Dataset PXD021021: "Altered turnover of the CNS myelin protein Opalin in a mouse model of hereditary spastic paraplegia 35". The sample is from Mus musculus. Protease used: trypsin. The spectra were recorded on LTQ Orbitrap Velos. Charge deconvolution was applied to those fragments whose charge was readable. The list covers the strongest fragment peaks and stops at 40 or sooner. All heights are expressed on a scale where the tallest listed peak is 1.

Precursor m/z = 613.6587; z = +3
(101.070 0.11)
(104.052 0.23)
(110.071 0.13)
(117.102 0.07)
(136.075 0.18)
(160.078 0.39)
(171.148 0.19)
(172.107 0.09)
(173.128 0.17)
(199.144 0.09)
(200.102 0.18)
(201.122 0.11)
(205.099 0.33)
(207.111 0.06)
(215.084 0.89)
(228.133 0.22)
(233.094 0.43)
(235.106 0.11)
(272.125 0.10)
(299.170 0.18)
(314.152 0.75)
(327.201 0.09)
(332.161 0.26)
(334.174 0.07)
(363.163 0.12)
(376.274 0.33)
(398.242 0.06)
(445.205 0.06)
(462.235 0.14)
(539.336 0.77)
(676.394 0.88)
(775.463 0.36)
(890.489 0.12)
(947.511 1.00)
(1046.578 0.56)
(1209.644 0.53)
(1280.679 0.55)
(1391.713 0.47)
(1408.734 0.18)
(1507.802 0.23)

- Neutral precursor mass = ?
  1837.954 Da = 3 × (m/z − 1.00728).

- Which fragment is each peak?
  376.274 = y1 +K(tmt), 539.336 = y2 +Y, 676.394 = y3 +H, 775.463 = y4 +V, 890.489 = y5 +D, 947.511 = y6 +G, 1046.578 = y7 +V, 1209.644 = y8 +Y, 1280.679 = y9 +A, 1408.734 = y10 +Q, 1507.802 = y11 +V, 233.094 = b2 +MT, 332.161 = b3 +V, 1391.713 = y10-NH3, 215.084 = b2-H2O, 314.152 = b3-H2O, 205.099 = a2, 171.148 = int(VV-CO), 172.107 = int(QA-CO), 173.128 = int(TV-CO), 199.144 = int(VV), 200.102 = int(QA), 201.122 = int(TV), 207.111 = int(AY-CO), 228.133 = int(VQ), 235.106 = int(AY), 272.125 = int(VGD), 299.170 = int(VQA), 327.201 = int(VVQ), 334.174 = int(AYV), 363.163 = int(QAY), 462.235 = int(VQAY), 101.070 = imm Q, 104.052 = imm M, 110.071 = imm H, 136.075 = imm Y

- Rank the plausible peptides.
  MTVVQAYVGDVHYK(tmt)
Conf.: almost certain
Alternatives: n/a

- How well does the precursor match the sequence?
  A theoretical m/z of 613.6606 puts the error at -3.1 ppm.

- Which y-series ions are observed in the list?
  y1, y2, y3, y4, y5, y6, y7, y8, y9, y10 and y11.

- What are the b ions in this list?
  b2 and b3.